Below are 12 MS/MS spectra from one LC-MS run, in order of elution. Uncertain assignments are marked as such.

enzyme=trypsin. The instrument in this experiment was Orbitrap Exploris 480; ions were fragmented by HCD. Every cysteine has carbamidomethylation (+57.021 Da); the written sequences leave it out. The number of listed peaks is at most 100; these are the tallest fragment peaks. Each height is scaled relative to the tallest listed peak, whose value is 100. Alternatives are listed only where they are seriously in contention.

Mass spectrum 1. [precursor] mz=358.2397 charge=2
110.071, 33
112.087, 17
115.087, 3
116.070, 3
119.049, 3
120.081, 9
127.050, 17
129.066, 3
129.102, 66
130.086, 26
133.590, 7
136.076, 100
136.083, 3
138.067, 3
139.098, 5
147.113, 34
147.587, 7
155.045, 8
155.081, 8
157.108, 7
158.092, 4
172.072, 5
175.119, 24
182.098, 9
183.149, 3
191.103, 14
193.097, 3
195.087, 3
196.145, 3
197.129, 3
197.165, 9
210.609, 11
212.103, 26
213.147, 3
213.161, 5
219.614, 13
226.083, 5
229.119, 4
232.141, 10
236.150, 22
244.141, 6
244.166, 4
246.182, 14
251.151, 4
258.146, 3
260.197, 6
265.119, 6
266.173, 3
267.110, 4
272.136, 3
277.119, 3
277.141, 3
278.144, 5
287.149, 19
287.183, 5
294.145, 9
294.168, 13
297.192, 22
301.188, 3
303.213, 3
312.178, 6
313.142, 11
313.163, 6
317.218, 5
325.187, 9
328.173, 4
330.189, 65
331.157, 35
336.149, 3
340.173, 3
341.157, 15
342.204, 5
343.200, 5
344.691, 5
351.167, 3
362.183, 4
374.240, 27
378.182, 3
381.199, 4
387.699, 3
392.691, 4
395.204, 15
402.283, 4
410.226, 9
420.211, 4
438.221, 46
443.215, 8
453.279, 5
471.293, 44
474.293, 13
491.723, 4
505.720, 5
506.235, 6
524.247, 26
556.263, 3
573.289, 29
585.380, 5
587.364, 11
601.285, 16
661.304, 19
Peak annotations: no ion series assigned
Putative peptide: unassigned
Measured neutral mass: 714.465 Da
Some peaks fit a peptide that may have been co-isolated: RHSGYPGGLK (3+), giving 147.113 y1, 260.197 y2, 294.168 b2, 317.218 y3, 374.240 y4, 381.199 b3, 438.221 b4, 471.293 y5, 601.285 b5

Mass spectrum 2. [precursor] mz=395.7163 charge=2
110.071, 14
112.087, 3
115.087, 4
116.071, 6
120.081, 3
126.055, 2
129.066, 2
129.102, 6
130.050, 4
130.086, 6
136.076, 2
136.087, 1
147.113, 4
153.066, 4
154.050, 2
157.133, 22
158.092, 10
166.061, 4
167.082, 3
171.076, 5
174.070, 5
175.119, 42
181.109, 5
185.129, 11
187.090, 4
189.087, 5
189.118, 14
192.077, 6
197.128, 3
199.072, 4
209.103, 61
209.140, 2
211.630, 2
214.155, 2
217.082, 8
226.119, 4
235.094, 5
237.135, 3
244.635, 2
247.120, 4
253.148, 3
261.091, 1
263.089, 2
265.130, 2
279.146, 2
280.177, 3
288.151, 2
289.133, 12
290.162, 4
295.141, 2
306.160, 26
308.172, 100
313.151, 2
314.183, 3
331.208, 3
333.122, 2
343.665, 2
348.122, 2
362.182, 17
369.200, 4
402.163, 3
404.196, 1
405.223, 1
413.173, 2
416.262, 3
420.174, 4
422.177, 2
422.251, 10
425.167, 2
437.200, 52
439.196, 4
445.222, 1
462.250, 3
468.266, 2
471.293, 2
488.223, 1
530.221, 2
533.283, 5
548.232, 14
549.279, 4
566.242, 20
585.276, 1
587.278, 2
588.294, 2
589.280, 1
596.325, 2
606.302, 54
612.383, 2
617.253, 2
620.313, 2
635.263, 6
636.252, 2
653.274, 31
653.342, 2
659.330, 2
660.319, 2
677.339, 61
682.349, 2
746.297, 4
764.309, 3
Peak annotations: 175.119 y1 +R, 331.208 y3 +GV, 462.250 y4 +M, 549.279 y5 +S, 606.302 y6 +G, 677.339 y7 +A, 185.129 b2 +IA, 158.092 y1-NH3, 314.183 y3-NH3, 445.222 y4-NH3, 588.294 y6-H2O, 589.280 y6-NH3, 295.141 y6-NH3++, 659.330 y7-H2O, 660.319 y7-NH3, 157.133 a2, 214.155 a3, 333.122 int. GSMG, 112.087 immonium R-NH3
Putative peptide: IAGSMGVR
Probability: 98%
Next best: n/a
Calculated monoisotopic mass: 789.4167 Da
Measured neutral mass: 789.418 Da
Likely interfering peptide: AHVPQSEMMR (3+), giving 209.103 b2, 306.160 y2, 308.172 b3, 405.223 b4, 437.200 y3, 533.283 b5, 566.242 y4, 620.313 b6, 653.274 y5

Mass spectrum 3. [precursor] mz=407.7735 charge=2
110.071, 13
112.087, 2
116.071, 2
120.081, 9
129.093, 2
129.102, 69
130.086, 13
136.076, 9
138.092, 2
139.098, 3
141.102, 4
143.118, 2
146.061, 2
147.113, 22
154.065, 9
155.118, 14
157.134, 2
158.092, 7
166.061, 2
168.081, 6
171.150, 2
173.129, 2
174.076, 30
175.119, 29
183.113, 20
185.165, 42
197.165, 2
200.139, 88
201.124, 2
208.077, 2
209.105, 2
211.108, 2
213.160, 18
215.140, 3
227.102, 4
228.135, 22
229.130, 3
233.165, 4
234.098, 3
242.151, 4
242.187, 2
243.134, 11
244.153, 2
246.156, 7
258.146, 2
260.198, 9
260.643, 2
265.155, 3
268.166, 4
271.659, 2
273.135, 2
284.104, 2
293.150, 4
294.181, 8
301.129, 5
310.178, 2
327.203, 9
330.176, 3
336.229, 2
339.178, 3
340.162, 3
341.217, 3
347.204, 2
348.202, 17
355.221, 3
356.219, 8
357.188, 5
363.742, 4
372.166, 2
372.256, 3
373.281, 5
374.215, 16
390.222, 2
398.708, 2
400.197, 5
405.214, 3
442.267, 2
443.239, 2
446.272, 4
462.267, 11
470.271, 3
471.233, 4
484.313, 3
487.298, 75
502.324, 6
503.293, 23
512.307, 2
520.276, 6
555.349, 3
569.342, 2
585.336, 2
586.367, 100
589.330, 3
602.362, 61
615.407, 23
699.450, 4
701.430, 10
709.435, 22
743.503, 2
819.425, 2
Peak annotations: 147.113 y1 +K, 260.198 y2 +L, 373.281 y3 +I, 502.324 y4 +E, 615.407 y5 +L, 743.503 y6 +K, 372.256 y6++, 200.139 b2 +AK, 442.267 b4 +LE, 555.349 b5 +I, 129.102 y1-H2O, 130.086 y1-NH3, 242.187 y2-H2O, 484.313 y4-H2O, 363.742 y6-NH3++, 183.113 b2-NH3
Putative peptide: AKLEILK
Probability: 90%
Next best: n/a
Calculated monoisotopic mass: 813.5324 Da
Measured neutral mass: 813.532 Da
Likely interfering peptide: VYHAVEPEFK (3+), giving 294.181 y2, 400.197 b3, 471.233 b4, 520.276 y4, 819.425 y7

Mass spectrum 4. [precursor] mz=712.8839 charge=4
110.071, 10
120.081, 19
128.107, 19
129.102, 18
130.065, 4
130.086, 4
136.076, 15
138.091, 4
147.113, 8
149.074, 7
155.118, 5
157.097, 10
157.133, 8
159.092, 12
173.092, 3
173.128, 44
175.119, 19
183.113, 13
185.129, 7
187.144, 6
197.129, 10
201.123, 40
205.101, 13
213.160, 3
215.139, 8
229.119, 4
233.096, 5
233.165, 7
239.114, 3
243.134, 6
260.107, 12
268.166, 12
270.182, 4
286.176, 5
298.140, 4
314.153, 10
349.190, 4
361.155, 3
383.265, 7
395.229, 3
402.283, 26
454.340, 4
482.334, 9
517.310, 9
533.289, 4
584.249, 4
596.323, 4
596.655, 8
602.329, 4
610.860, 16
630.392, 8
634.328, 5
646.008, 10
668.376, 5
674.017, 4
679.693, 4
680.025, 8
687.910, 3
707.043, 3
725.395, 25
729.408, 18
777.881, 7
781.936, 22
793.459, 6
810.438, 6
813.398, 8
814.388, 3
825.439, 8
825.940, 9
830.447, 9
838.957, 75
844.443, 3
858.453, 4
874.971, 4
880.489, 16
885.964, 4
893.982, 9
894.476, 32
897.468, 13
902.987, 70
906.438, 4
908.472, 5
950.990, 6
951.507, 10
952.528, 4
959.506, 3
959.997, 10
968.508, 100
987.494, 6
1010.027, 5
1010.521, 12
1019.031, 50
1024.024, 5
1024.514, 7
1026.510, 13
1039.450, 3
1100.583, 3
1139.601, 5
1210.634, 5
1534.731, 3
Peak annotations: 175.119 y1 +R, 533.289 y4 +VVC, 729.408 y6 +PV, 858.453 y7 +E, 987.494 y8 +E, 1100.583 y9 +L, 454.340 b4, 687.910 b13++, 825.439 b15++ +CD, 874.971 b16++ +V, 825.940 b15++ 13C
Putative peptide: KVIIPRPDISPSACDVLEEPVVVCR
Probability: 90%
Next best: n/a
Calculated monoisotopic mass: 2847.4987 Da
Measured neutral mass: 2847.506 Da

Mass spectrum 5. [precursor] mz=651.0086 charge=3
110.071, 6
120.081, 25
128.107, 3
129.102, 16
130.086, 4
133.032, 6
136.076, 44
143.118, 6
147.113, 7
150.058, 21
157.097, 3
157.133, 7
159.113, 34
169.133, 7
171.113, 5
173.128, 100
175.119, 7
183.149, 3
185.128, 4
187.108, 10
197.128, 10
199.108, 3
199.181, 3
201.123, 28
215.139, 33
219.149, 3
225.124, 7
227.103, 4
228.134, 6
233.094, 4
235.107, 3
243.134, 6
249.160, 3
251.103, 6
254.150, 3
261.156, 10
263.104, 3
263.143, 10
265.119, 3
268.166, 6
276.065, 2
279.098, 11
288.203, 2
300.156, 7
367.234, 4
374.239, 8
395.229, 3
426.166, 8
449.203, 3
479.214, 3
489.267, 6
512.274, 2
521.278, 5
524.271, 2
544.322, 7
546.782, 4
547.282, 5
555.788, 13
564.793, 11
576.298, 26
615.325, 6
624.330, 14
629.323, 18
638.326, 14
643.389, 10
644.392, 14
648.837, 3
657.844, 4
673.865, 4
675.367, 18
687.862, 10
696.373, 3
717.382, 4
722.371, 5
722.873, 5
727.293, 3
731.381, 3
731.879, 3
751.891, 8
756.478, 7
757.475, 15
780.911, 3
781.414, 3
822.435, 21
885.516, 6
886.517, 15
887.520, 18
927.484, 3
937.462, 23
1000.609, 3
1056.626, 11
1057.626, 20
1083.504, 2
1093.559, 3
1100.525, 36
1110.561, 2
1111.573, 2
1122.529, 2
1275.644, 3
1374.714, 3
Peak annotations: no ion series assigned
Putative peptide: no peptide assigned
Measured neutral mass: 1950.004 Da
Some peaks fit a peptide that may have been co-isolated: SIYDFVSDLNK (2+), giving 147.113 y1, 201.123 b2, 261.156 y2, 374.239 y3, 479.214 b4, 489.267 y4, 576.298 y5, 675.367 y6, 822.435 y7, 937.462 y8, 1100.525 y9

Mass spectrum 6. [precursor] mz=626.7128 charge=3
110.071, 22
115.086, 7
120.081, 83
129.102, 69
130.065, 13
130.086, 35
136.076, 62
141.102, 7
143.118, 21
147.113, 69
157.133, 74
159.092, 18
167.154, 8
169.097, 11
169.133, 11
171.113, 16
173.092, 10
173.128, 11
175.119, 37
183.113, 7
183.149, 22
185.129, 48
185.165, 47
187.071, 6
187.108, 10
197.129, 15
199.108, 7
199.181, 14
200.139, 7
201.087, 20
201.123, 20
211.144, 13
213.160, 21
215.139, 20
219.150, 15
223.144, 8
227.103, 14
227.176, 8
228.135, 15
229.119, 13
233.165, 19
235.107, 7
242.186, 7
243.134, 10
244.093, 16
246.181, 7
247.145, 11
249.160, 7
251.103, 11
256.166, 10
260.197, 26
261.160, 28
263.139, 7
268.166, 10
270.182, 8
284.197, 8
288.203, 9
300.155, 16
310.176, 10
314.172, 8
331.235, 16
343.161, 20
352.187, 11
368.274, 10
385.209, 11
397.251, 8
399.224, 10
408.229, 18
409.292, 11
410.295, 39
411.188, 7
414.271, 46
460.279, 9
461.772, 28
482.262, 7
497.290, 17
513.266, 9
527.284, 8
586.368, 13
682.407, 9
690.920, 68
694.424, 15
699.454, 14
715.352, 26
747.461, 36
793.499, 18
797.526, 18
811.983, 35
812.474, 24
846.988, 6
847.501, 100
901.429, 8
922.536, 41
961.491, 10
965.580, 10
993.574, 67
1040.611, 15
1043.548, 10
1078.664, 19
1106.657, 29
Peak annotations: 175.119 y1 +R, 288.203 y2 +L, 586.368 y5 +AQV, 699.454 y6 +L, 690.920 y12++, 747.461 y13++ +L, 811.983 y14++ +E, 847.501 y15++ +A, 185.129 b2 +AL, 256.166 b3 +A, 385.209 b4 +E, 682.407 b13++, 157.133 a2, 314.172 int. LAE
Putative peptide: ALAELPSREVLLAQVLR
Probability: 95%
Next best: n/a
Calculated monoisotopic mass: 1877.1098 Da
Measured neutral mass: 1877.117 Da

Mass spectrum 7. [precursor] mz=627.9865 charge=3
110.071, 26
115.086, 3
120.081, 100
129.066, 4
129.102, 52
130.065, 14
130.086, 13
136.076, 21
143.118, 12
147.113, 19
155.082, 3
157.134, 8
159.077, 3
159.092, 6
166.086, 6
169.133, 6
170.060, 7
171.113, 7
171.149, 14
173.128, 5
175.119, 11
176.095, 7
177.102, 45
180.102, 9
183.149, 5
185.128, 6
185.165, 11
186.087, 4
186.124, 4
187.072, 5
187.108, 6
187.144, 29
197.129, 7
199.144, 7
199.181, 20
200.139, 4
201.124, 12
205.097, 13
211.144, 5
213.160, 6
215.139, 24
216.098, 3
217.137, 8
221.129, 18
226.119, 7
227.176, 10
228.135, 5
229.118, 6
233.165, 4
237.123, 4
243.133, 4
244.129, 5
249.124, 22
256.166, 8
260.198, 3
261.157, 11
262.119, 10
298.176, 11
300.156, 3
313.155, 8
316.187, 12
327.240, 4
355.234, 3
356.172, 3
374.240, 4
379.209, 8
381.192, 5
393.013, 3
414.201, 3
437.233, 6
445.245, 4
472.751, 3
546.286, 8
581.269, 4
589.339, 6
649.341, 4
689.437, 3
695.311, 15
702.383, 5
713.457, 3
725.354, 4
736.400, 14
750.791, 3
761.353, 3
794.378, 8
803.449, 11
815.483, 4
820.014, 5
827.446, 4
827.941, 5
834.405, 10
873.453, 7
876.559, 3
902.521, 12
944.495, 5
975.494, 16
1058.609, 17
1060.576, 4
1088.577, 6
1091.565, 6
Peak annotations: 175.119 y1 +R, 379.209 y3 +FG, 581.269 y5 +SD, 695.311 y6 +N, 794.378 y7 +V, 834.405 y14++, 215.139 b2 +TL, 975.494 b8, 1088.577 b9 +I, 197.129 b2-H2O, 187.144 a2, 1060.576 a9, 120.081 immonium F
Putative peptide: TLFDRLDNIVNSDFGR
Probability: 85%
Next best: something unlisted [15%]
Calculated monoisotopic mass: 1880.9381 Da
Measured neutral mass: 1880.938 Da
Likely interfering peptide: VVGVVSVEDLLK (2+), giving 147.113 y1, 199.144 b2, 256.166 b3, 260.198 y2, 355.234 b4, 803.449 y7, 902.521 y8, 1058.609 y10

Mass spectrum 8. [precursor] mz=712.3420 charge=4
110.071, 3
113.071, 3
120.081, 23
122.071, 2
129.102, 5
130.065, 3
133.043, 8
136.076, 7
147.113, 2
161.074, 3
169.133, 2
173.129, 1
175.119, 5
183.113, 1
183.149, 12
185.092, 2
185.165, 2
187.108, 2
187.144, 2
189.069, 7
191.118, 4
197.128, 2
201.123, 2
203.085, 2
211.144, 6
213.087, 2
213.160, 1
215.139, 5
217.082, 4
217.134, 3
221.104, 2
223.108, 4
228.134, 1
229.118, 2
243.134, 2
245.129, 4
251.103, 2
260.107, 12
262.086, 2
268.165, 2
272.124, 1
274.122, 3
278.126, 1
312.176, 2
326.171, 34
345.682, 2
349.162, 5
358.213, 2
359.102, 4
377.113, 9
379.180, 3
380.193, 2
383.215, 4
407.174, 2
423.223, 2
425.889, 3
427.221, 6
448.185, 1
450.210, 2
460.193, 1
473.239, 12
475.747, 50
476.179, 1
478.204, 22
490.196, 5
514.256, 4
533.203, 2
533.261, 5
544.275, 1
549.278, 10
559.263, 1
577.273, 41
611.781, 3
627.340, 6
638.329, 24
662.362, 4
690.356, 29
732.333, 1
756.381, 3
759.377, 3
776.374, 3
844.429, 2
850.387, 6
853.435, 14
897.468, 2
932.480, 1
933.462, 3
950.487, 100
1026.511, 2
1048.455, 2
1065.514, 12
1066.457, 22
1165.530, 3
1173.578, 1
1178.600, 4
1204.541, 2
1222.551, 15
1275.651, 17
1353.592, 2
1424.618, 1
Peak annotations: no ion series assigned
Putative peptide: no peptide assigned
Measured neutral mass: 2845.339 Da

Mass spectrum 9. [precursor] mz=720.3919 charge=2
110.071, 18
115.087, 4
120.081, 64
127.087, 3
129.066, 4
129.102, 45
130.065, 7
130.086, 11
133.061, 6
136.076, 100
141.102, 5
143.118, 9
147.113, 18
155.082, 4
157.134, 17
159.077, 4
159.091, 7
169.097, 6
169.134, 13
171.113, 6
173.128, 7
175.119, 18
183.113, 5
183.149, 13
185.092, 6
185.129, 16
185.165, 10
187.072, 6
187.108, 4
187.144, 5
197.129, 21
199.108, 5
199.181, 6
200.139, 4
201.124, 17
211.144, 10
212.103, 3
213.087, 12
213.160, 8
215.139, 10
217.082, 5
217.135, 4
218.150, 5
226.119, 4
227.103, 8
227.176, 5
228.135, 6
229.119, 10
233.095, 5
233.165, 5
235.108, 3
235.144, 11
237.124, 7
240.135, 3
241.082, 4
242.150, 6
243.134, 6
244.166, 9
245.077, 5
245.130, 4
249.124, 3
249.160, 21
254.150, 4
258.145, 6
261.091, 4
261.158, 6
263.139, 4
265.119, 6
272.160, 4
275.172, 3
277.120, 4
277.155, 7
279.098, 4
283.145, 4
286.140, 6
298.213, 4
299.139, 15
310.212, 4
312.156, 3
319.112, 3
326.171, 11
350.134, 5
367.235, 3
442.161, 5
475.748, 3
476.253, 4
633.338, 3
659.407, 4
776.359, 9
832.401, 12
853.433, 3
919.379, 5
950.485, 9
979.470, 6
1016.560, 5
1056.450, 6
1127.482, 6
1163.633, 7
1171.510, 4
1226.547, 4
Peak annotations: 147.113 y1 +K, 275.172 y2 +Q, 659.407 y6, 1016.560 y9 +DEL, 1163.633 y10 +F, 277.155 b2 +IY, 129.102 y1-H2O, 130.086 y1-NH3, 258.145 y2-NH3, 249.160 a2, 254.150 int. LSA-H2O, 272.160 int. LSA, 298.213 int. ALI, 120.081 immonium F, 136.076 immonium Y
Putative peptide: IYFDELSALIQK
Probability: 55%
Next best: something unlisted [45%]
Measured neutral mass: 1438.769 Da

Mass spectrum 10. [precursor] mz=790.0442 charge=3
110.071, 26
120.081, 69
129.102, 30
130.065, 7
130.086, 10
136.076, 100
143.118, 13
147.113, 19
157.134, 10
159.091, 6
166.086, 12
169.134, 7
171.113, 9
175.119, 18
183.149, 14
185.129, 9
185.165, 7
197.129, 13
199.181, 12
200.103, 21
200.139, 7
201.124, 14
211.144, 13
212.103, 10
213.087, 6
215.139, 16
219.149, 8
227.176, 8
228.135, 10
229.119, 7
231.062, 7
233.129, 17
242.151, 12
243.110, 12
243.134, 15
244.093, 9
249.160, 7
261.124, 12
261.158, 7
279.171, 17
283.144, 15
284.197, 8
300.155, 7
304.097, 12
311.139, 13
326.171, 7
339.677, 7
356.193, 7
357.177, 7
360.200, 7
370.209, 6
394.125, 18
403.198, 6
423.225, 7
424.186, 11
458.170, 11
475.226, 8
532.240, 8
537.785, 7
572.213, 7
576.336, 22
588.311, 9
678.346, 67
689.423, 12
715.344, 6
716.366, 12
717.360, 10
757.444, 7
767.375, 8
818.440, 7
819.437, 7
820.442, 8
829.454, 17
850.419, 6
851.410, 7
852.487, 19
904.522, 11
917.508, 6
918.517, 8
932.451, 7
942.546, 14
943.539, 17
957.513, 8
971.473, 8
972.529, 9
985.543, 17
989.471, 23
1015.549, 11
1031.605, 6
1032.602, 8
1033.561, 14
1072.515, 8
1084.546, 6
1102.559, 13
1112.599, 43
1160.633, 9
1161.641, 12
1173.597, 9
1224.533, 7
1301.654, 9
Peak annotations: 147.113 y1 +K, 576.336 y6, 689.423 y7 +I, 852.487 y8 +Y, 1015.549 y9 +Y, 1112.599 y10 +P, 231.062 b2 +DD, 394.125 b3 +Y, 129.102 y1-H2O, 130.086 y1-NH3, 228.135 int. IGG, 424.186 int. PYY, 120.081 immonium F, 136.076 immonium Y
Putative peptide: DDYISFANCGLPYYIGGTITK
Probability: 90%
Next best: n/a
Calculated monoisotopic mass: 2367.1093 Da
Measured neutral mass: 2367.111 Da
Likely interfering peptide: NQILNLTTDNANILLQIDNAR (3+), giving 175.119 y1, 243.110 b2, 356.193 b3, 360.200 y3, 475.226 y4, 588.311 y5, 716.366 y6, 829.454 y7

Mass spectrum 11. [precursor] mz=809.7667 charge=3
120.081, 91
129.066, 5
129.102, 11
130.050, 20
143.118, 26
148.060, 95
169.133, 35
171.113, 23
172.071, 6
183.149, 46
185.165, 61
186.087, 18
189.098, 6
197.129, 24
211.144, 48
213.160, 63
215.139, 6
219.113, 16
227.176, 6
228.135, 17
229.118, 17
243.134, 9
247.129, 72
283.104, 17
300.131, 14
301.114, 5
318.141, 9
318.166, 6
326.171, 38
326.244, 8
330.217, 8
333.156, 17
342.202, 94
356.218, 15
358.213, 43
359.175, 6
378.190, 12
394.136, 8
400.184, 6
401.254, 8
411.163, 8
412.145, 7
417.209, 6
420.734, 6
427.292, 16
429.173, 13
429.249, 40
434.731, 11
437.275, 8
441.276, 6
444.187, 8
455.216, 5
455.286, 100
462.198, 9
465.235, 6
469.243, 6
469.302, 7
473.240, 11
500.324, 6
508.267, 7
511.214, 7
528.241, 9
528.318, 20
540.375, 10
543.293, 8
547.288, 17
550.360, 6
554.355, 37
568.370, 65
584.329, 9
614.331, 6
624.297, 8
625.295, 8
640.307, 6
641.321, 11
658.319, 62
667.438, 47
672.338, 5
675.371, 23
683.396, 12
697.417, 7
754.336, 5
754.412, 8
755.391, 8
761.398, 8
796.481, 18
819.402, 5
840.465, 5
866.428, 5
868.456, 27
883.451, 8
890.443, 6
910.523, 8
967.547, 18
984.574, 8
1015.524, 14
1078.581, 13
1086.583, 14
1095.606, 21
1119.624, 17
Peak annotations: 148.060 y1 +E, 247.129 y2 +V, 318.166 y3 +A, 465.235 y4 +F, 675.371 y6 +PL, 213.160 b2 +IV, 342.202 b3 +E, 455.286 b4 +I, 568.370 b5 +L, 667.438 b6 +V, 796.481 b7 +E, 910.523 b8 +N, 967.547 b9 +G, 1095.606 b10 +Q, 130.050 y1-H2O, 229.118 y2-H2O, 437.275 b4-H2O, 550.360 b5-H2O, 1078.581 b10-NH3, 185.165 a2, 427.292 a4, 540.375 a5, 143.118 int. AV-CO, 169.133 int. PV-CO, 171.113 int. AV, 172.071 int. NG, 183.149 int. PL-CO, 186.087 int. GQ, 197.129 int. PV, 211.144 int. PL, 215.139 int. EI-CO, 219.113 int. FA, 227.176 int. IL, 243.134 int. EI, 283.104 int. ENG-H2O, 300.131 int. NGQ, 301.114 int. ENG, 326.171 int. PVE, 326.244 int. ILV, 333.156 int. FGQ, 356.218 int. EIL, 358.213 int. PLF, 400.184 int. VENG, 429.173 int. ENGQ, 429.249 int. PLFA, 462.198 int. EFGQ, 473.240 int. PVEF, 528.318 int. PLFAV, 658.319 int. PVEFGQ, 120.081 immonium F
Putative peptide: IVEILVENGQPVEFGQPLFAVE
Probability: 99%
Next best: n/a
Calculated monoisotopic mass: 2426.2733 Da
Measured neutral mass: 2426.278 Da

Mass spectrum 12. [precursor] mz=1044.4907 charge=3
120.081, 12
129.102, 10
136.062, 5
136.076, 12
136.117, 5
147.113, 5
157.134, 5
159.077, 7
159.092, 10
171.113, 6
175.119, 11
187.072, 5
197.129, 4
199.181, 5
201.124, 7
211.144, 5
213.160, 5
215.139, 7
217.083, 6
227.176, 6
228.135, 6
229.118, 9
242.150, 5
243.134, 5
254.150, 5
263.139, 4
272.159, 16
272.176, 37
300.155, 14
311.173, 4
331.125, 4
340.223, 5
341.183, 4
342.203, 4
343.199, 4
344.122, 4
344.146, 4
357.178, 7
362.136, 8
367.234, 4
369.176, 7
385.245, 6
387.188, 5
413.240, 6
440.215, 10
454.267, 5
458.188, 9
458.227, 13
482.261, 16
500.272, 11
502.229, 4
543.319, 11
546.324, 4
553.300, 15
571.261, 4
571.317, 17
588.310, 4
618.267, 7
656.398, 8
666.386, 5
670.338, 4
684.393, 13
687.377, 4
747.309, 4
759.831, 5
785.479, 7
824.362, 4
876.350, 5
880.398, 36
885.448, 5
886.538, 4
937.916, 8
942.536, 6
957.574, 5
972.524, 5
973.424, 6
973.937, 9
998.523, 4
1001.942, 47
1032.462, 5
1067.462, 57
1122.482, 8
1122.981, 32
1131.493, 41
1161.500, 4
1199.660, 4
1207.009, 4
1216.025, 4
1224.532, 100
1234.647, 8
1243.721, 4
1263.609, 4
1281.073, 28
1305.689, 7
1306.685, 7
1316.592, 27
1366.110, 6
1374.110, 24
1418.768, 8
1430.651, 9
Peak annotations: 175.119 y1 +R, 272.176 y2 +P, 618.267 y5 +CGE, 747.309 y6 +E, 876.350 y7 +E, 1032.462 y8 +R, 1161.500 y9 +E, 759.831 y12++ +VEE, 880.398 y14++ +IQ, 937.916 y15++ +D, 973.424 y16++ +A, 1001.942 y17++ +G, 1067.462 y18++ +M, 1131.493 y19++ +Q, 1224.532 y20++ +W, 1281.073 y21++ +L, 1316.592 y22++ +A, 1374.110 y23++ +D, 159.077 b2 +TG, 272.159 b3 +I, 385.245 b4 +L, 500.272 b5 +D, 571.317 b6 +A, 684.393 b7 +L, 998.523 b9 +WQ, 1366.110 b24++, 1430.651 b25++ +E, 1122.482 y19-H2O++, 1122.981 y19-NH3++, 1216.025 y20-NH3++, 254.150 b3-H2O, 367.234 b4-H2O, 482.261 b5-H2O, 553.300 b6-H2O, 666.386 b7-H2O, 656.398 a7, 171.113 int. GI, 187.072 int. DA, 199.181 int. IL-CO, 227.176 int. IL, 228.135 int. QV, 242.150 int. IQ, 300.155 int. LDA, 342.203 int. ILD, 357.178 int. DIQ, 413.240 int. ILDA, 159.092 immonium W
Putative peptide: TGILDALWQMGADIQVEEEREECGEPR
Probability: 99%
Next best: n/a
Calculated monoisotopic mass: 3130.4336 Da
Measured neutral mass: 3130.450 Da
Likely interfering peptide: DLDNIVIAYEPIWAIGTGK (2+), giving 147.113 y1, 229.118 b2, 344.146 b3, 458.188 b4, 546.324 y6, 670.338 b6, 942.536 y9, 1234.647 y11, 1305.689 y12, 1418.768 y13